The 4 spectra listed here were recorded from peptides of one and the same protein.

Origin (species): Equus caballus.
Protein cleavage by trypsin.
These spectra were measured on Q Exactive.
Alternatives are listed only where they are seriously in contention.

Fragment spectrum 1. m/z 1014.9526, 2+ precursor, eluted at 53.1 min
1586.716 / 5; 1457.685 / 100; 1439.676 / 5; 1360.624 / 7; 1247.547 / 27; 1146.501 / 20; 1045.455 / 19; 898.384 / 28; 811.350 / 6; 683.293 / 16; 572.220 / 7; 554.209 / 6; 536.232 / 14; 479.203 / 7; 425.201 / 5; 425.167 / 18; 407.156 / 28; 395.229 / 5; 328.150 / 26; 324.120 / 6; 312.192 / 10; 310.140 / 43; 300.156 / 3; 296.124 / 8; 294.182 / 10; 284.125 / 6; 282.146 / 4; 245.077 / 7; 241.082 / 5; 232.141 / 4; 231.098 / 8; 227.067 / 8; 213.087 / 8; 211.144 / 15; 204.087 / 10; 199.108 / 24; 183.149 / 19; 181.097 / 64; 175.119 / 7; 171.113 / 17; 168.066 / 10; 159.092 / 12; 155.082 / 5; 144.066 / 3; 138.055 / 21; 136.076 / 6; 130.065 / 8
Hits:
1. EDPTEPLTTFSQFGSC(+57.02)GR (99%)
Explained peaks: 171.113 (PT-28 internal), 175.119 (y1), 181.097 (PT-18 internal), 183.149 (PL-28 internal), 199.108 (PT internal), 211.144 (PL internal), 213.087 (DP internal), 227.067 (b2-18), 231.098 (TE internal), 232.141 (y2), 245.077 (b2), 294.182 (PLT-18 internal), 310.140 (PTE-18 internal), 312.192 (PLT internal), 324.120 (b3-18), 328.150 (PTE internal), 425.167 (b4-18), 425.201 (PTEP internal), 479.203 (y4), 554.209 (b5-18), 572.220 (b5), 683.293 (y6), 811.350 (y7), 898.384 (y8), 1045.455 (y9), 1146.501 (y10), 1247.547 (y11), 1360.624 (y12), 1439.676 (y13-18), 1457.685 (y13), 1586.716 (y14)

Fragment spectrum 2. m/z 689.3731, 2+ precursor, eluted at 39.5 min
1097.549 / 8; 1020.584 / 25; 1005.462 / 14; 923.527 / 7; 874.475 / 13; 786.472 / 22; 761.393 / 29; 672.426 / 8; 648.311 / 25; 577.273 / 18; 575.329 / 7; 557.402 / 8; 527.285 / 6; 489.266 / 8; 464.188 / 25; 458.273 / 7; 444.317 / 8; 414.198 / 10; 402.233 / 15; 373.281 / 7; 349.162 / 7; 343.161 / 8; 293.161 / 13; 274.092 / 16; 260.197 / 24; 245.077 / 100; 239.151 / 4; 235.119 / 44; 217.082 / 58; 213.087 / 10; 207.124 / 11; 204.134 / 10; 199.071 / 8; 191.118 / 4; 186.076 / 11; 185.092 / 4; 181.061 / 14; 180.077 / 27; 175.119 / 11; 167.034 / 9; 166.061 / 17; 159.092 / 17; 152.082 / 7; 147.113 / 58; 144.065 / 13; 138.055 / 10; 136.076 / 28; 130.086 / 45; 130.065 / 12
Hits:
1. DEIPHNDIALLK (99%)
Explained peaks: 130.086 (y1-17), 147.113 (y1), 207.124 (PH-28 internal), 217.082 (a2), 235.119 (PH internal), 245.077 (b2), 260.197 (y2), 343.161 (NDI internal), 349.162 (PHN internal), 373.281 (y3), 414.198 (NDIA internal), 444.317 (y4), 464.188 (PHND internal), 557.402 (y5), 577.273 (PHNDI internal), 648.311 (PHNDIA internal), 672.426 (y6), 786.472 (y7), 923.527 (y8), 1005.462 (b9), 1020.584 (y9)

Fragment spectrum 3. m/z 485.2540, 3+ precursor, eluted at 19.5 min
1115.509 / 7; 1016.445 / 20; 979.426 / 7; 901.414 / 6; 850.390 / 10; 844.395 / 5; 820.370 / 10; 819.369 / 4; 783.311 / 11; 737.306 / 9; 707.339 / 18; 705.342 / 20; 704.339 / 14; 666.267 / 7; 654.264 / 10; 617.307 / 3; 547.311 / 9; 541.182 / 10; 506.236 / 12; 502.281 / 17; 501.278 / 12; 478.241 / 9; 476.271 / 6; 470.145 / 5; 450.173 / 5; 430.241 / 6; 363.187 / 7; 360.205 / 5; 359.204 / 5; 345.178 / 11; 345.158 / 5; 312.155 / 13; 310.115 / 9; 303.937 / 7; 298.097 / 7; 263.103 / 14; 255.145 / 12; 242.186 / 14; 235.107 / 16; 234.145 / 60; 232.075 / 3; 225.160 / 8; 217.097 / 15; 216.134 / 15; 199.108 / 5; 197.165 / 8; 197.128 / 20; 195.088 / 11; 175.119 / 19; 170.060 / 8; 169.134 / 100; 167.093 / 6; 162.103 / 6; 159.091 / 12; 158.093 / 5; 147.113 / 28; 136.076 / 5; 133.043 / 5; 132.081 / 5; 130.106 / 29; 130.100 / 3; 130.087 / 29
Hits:
1. LKPVDGHC(+57.02)ALESK (99%)
Explained peaks: 130.087 (y1-17), 133.043 (imm C(cam)), 147.113 (y1), 216.134 (y2-18), 225.160 (b2-17), 234.145 (y2), 242.186 (b2), 310.115 (DGH internal), 312.155 (PVD internal), 345.158 (C(+57.02)AL internal), 345.178 (y3-18), 363.187 (y3), 470.145 (DGHC(+57.02) internal), 476.271 (y4), 506.236 (PVDGH internal), 547.311 (y5), 666.267 (PVDGHC(+57.02) internal), 707.339 (y6), 844.395 (y7), 901.414 (y8), 1016.445 (y9), 1115.509 (y10)

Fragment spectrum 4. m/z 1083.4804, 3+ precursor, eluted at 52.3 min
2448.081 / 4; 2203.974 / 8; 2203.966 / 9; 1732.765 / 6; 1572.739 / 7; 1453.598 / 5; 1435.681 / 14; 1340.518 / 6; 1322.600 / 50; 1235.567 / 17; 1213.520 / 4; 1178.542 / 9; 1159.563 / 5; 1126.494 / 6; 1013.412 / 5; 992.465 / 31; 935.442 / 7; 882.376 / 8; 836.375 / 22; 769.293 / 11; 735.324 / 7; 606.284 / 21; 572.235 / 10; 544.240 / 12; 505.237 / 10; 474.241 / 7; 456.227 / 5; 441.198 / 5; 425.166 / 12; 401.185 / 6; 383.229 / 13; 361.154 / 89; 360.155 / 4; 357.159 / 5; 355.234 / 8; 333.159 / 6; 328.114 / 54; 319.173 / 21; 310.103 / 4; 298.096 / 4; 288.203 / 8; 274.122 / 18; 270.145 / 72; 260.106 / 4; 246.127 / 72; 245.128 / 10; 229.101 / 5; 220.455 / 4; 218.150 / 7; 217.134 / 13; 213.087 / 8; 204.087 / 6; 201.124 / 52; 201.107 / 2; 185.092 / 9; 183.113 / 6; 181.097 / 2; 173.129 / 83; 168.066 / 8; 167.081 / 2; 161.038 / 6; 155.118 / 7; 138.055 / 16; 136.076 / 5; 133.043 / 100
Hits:
1. TVC(+57.02)LPDDPFPSGTEC(+57.02)HISGWGVTETGEGSR (99%)
Explained peaks: 133.043 (imm C(cam)), 167.081 (PS-18 internal), 173.129 (a2), 183.113 (b2-18), 185.092 (PS internal), 201.124 (b2), 213.087 (PD internal), 217.134 (PF-28 internal), 245.128 (PF internal), 246.127 (C(+57.02)L-28 internal), 260.106 (VC(+57.02) internal), 274.122 (C(+57.02)L internal), 298.096 (C(+57.02)H internal), 319.173 (y3), 328.114 (PDD internal), 333.159 (a3), 360.155 (DPF internal), 361.154 (b3), 425.166 (PDDP internal), 441.198 (LPDD internal), 456.227 (b4-18), 474.241 (b4), 505.237 (y5), 572.235 (PDDPF internal), 606.284 (y6), 735.324 (y7), 836.375 (y8), 935.442 (y9), 992.465 (y10), 1178.542 (y11), 1235.567 (y12), 1322.600 (y13), 1435.681 (y14), 1572.739 (y15), 1732.765 (y16), 2203.966 (y21), 2448.081 (y23)

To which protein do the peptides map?
Factor VII-activating protease (HABP2, A0A5F5PJC3).

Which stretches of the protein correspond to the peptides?
EDPTEPLTTFSQFGSCGR (245-262), DEIPHNDIALLK (364-375), LKPVDGHCALESK (376-388), TVCLPDDPFPSGTECHISGWGVTETGEGSR (392-421).

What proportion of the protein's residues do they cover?
covered=73; length=519 residues; coverage=14%